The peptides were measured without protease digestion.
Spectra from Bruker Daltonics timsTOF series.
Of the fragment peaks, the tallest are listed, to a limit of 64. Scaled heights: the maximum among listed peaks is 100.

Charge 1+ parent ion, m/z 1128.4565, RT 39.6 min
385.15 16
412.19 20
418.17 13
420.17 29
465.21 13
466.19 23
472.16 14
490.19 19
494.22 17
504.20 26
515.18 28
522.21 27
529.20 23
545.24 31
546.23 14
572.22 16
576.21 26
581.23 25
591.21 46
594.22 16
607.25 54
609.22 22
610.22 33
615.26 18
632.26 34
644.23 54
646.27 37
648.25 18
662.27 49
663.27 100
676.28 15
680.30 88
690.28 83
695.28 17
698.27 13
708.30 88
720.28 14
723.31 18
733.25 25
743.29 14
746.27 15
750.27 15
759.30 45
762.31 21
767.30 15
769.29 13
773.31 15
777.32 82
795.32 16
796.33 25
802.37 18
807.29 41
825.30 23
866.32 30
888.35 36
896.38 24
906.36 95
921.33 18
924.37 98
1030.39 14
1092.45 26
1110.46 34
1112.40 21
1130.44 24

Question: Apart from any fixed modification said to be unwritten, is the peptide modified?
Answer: The answer is no.

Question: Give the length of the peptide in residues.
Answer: It contains 9 residues.

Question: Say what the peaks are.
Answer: y4 at 607.25, y7 +DGS at 866.32, b5 at 522.21, b6 +W at 708.30, b7 +S at 795.32, b8 +E at 924.37, y5-H2O at 676.28, b5-H2O at 504.20, b6-H2O at 690.28, b7-H2O at 777.32, b8-H2O at 906.36, a5 at 494.22, a6 at 680.30, a8 at 896.38, precursor-H2O at 1110.46, internal GSWS at 418.17, internal SWSE at 490.19

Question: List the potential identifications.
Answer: VYDGSWSEW
Chance of being right: 99%

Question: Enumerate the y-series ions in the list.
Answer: y4 and y7.

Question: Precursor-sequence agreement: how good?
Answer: Error -6.0 ppm vs. calculated m/z 1128.4633.

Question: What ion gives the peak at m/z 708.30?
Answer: m/z 708.30 = b6; the first 6 residues (VYDGSW), charge 1+.